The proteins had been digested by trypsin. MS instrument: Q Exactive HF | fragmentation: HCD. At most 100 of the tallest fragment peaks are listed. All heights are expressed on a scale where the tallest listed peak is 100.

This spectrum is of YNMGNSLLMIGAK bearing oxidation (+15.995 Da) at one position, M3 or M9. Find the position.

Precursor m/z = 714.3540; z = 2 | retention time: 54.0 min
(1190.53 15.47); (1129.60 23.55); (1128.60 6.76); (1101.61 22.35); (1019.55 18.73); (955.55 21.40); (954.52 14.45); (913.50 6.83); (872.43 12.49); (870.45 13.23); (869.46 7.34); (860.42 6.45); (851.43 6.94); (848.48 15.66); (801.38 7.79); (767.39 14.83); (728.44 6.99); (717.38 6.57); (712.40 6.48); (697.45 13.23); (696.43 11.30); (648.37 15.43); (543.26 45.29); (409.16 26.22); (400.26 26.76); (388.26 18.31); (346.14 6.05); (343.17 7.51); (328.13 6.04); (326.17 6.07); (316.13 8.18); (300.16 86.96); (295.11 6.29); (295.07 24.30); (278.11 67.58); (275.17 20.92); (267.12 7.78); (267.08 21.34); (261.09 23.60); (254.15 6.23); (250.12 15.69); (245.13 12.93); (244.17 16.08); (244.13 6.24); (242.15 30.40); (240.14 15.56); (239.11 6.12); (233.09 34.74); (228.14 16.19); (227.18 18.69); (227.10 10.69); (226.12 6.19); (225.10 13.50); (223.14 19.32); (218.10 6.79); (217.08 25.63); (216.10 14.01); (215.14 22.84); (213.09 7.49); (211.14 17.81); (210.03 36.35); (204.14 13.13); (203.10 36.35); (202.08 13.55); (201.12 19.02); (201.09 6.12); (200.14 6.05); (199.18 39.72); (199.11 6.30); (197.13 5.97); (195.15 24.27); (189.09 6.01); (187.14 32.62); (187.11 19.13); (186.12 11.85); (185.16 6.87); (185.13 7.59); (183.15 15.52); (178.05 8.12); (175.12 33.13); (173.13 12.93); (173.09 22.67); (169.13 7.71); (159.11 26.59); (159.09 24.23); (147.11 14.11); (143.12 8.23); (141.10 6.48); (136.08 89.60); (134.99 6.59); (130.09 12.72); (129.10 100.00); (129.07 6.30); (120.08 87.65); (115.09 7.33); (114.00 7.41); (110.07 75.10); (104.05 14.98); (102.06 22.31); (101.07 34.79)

The position is M9, as in YNMGNSLLM(ox)IGAK. Modification at M9 explains b3 at 409.16, y8 at 848.48 and y10 at 1019.55; modification at M3 does not.

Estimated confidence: 0.99
Peak identities: y1-H2O (129.10) | immonium Y (136.08) | b2 (278.11) | b3 (409.16) | b2-NH3 (261.09) | y3 (275.17) | y2-NH3 (201.12) | y10 (1019.55) | y4 (388.26) | a2 (250.12) | y8 (848.48) | y6 (648.37) | immonium M (104.05) | y1 (147.11) | y1-NH3 (130.09) | y2-H2O (200.14)